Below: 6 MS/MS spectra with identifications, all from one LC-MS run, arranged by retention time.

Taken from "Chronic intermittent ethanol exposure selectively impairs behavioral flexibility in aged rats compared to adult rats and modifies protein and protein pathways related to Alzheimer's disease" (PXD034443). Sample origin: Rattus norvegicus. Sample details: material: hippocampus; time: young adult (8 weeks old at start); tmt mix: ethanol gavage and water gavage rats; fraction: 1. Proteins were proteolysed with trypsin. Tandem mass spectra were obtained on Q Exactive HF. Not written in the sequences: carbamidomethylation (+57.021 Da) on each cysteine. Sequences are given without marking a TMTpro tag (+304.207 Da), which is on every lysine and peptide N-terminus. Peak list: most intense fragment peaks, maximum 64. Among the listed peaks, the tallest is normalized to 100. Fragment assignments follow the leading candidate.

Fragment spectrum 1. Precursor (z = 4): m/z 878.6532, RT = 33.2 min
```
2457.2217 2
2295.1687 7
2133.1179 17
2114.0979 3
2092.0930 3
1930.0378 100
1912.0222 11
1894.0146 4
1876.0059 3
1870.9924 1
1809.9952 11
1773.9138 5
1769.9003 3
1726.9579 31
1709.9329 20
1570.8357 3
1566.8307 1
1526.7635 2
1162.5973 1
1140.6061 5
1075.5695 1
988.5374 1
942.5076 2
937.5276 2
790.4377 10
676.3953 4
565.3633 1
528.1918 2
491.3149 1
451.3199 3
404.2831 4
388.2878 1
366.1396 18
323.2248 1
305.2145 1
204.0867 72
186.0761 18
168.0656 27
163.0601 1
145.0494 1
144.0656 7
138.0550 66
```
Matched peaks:
* 138.0550 = HexNAc fragment oxonium
* 144.0656 = HexNAc fragment oxonium
* 168.0656 = HexNAc-2H2O oxonium
* 186.0761 = HexNAc-H2O oxonium
* 204.0867 = HexNAc oxonium
* 305.2145 = intact tag
* 366.1396 = HexHexNAc oxonium
* 404.2831 = b1
* 451.3199 = y1
* 491.3149 = b2
* 528.1918 = Hex2HexNAc oxonium
* 565.3633 = y2
* 676.3953 = b4
* 790.4377 = b5
* 937.5276 = y6
* 988.5374 = b7
* 1075.5695 = b8
* 1162.5973 = b9
* 1726.9579 = Y0
* 1930.0378 = Y1
* 2133.1179 = Y2
* 2295.1687 = Y3
* 2457.2217 = Y4
Candidate: VSGQNPTSSN(+1784.63)K, probability 0.90
PTMs: an N-glycan of composition HexNAc4Hex6 on N10
Chemical formula: C128[13C]14H237N21[15N]4O75
Share of listed intensity explained: 83%
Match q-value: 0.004
Organism: Rattus norvegicus
Order taken from the database: G3-Q4, P6-T7

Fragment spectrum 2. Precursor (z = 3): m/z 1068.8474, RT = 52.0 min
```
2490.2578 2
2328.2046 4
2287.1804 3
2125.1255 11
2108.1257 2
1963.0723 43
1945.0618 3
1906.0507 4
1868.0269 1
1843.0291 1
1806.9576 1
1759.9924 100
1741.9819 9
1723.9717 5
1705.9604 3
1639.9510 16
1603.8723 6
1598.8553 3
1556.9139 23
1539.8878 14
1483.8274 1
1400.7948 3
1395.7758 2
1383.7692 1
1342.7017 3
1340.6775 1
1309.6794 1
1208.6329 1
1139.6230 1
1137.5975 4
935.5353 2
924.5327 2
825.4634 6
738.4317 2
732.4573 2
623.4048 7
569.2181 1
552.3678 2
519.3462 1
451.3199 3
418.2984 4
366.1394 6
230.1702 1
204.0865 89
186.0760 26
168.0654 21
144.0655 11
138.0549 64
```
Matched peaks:
* 138.0549 = HexNAc fragment oxonium
* 144.0655 = HexNAc fragment oxonium
* 168.0654 = HexNAc-2H2O oxonium
* 186.0760 = HexNAc-H2O oxonium
* 204.0865 = HexNAc oxonium
* 366.1394 = HexHexNAc oxonium
* 418.2984 = b1
* 451.3199 = y1
* 519.3462 = b2
* 552.3678 = y2
* 623.4048 = y3
* 732.4573 = b4
* 738.4317 = y4
* 825.4634 = y5
* 924.5327 = y6
* 1139.6230 = y8
* 1556.9139 = Y0
* 1759.9924 = Y1
* 1906.0507 = Y1+Fuc
* 1963.0723 = Y2
* 2125.1255 = Y3
* 2287.1804 = Y4
Candidate: ITN(+1647.61)VSDATK, probability 0.90
PTMs: an N-glycan of composition HexNAc5Hex3Fuc1 on N3
Chemical formula: C119[13C]14H224N18[15N]4O66
Share of listed intensity explained: 82%
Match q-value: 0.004
Order taken from the database: none

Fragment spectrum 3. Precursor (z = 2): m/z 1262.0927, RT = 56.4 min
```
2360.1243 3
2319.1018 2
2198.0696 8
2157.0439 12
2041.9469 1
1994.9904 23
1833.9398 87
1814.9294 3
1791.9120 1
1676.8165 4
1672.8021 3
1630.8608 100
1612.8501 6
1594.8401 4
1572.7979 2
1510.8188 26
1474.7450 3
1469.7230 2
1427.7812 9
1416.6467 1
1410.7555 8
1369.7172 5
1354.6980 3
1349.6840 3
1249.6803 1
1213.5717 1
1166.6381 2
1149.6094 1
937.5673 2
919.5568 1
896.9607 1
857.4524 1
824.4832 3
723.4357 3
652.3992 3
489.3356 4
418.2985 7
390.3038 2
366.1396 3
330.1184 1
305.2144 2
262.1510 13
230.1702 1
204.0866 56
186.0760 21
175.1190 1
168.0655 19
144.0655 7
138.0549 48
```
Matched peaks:
* 138.0549 = HexNAc fragment oxonium
* 144.0655 = HexNAc fragment oxonium
* 168.0655 = HexNAc-2H2O oxonium
* 175.1190 = y1
* 186.0760 = HexNAc-H2O oxonium
* 204.0866 = HexNAc oxonium
* 262.1510 = y2
* 305.2144 = intact tag
* 366.1396 = HexHexNAc oxonium
* 390.3038 = a1
* 418.2985 = b1
* 489.3356 = b2
* 652.3992 = b3
* 723.4357 = b4
* 824.4832 = b5
* 919.5568 = b6-H2O
* 937.5673 = b6
* 1149.6094 = b8-NH3
* 1166.6381 = b8
* 1427.7812 = Y0
* 1630.8608 = Y1
* 1833.9398 = Y2
Candidate: LAYATIN(+1095.40)DSR, probability 0.90
PTMs: an N-glycan of composition HexNAc3Hex3 on N7
Chemical formula: C98[13C]7H172N18[15N]2O50
Share of listed intensity explained: 75%
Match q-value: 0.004
Organism: Rattus norvegicus
Order taken from the database: N7-D8

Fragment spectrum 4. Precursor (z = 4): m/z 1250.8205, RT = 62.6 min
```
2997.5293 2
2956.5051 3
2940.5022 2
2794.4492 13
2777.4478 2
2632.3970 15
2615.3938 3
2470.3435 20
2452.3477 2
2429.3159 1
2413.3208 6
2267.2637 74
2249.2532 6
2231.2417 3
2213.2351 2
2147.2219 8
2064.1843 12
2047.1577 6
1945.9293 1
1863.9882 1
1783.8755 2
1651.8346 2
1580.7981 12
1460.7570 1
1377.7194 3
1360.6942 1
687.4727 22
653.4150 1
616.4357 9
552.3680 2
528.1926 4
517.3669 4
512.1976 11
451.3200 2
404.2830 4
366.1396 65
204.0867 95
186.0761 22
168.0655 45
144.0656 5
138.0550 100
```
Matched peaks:
* 138.0550 = HexNAc fragment oxonium
* 144.0656 = HexNAc fragment oxonium
* 168.0655 = HexNAc-2H2O oxonium
* 186.0761 = HexNAc-H2O oxonium
* 204.0867 = HexNAc oxonium
* 366.1396 = HexHexNAc oxonium
* 404.2830 = b1
* 451.3200 = y1
* 512.1976 = HexHexNAcFuc oxonium
* 517.3669 = b2
* 528.1926 = Hex2HexNAc oxonium
* 552.3680 = y2
* 616.4357 = b3
* 653.4150 = y3
* 687.4727 = b4
* 1360.6942 = y10-NH3
* 1377.7194 = y10
* 2064.1843 = Y0
* 2267.2637 = Y1
* 2413.3208 = Y1+Fuc
* 2470.3435 = Y2
* 2632.3970 = Y3
* 2794.4492 = Y4
* 2956.5051 = Y5
Candidate: VLVAPPSEEANTTK plus an N-glycan near 2936 Da; its composition is open, probability 0.90

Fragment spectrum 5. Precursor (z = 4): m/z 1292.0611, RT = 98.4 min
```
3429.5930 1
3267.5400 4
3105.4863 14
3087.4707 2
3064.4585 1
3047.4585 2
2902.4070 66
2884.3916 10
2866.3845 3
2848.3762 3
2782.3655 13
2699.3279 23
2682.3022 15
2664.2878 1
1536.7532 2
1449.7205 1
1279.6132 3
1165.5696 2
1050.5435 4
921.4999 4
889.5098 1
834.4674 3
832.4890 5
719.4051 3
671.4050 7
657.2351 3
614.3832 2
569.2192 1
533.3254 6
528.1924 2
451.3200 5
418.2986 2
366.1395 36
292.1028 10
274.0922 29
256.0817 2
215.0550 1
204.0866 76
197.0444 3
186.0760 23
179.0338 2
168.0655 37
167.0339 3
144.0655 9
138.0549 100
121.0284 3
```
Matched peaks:
* 138.0549 = HexNAc fragment oxonium
* 144.0655 = HexNAc fragment oxonium
* 168.0655 = HexNAc-2H2O oxonium
* 186.0760 = HexNAc-H2O oxonium
* 204.0866 = HexNAc oxonium
* 274.0922 = NeuAc-H2O oxonium
* 292.1028 = NeuAc oxonium
* 366.1395 = HexHexNAc oxonium
* 418.2986 = b1
* 451.3200 = y1
* 528.1924 = Hex2HexNAc oxonium
* 533.3254 = b2
* 614.3832 = y2
* 657.2351 = HexHexNAcNeuAc oxonium
* 671.4050 = y3
* 719.4051 = b3
* 832.4890 = b4
* 834.4674 = y4
* 889.5098 = b5
* 921.4999 = y5
* 1050.5435 = y6
* 1165.5696 = y7
* 1279.6132 = y8
* 1449.7205 = y10
* 1536.7532 = y11
* 2699.3279 = Y0
* 2902.4070 = Y1
* 3105.4863 = Y2
* 3267.5400 = Y3
* 3429.5930 = Y4
Candidate: LDWLGNCSGLNDESYGYK carrying about 2466 Da of N-glycan of unsettled composition, probability 0.90

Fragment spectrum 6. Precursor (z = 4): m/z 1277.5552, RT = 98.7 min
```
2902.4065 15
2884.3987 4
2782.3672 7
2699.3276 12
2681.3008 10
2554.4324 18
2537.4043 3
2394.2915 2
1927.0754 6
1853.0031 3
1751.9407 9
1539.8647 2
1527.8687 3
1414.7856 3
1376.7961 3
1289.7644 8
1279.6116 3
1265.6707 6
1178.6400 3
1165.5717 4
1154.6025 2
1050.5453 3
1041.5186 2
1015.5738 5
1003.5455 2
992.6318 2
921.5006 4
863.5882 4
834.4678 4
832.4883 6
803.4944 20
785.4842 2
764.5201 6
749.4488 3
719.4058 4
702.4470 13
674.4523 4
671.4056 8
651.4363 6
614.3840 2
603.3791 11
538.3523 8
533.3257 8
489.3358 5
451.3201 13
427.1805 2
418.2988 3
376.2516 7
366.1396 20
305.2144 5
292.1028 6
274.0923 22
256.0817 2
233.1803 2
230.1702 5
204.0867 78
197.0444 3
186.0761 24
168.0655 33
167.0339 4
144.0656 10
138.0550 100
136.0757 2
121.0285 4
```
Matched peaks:
* 136.0757 = immonium Y
* 138.0550 = HexNAc fragment oxonium
* 144.0656 = HexNAc fragment oxonium
* 168.0655 = HexNAc-2H2O oxonium
* 186.0761 = HexNAc-H2O oxonium
* 204.0867 = HexNAc oxonium
* 274.0923 = NeuAc-H2O oxonium
* 292.1028 = NeuAc oxonium
* 305.2144 = intact tag
* 366.1396 = HexHexNAc oxonium
* 418.2988 = b1
* 451.3201 = y1
* 533.3257 = b2
* 614.3840 = y2
* 671.4056 = y3
* 719.4058 = b3
* 832.4883 = b4
* 834.4678 = y4
* 921.5006 = y5
* 1003.5455 = b6
* 1050.5453 = y6
* 1165.5717 = y7
* 1279.6116 = y8
* 2699.3276 = Y0
* 2902.4065 = Y1
Candidate: LDWLGNCSGLNDESYGYK with an N-glycan of about 2408 Da, composition not settled, probability 0.90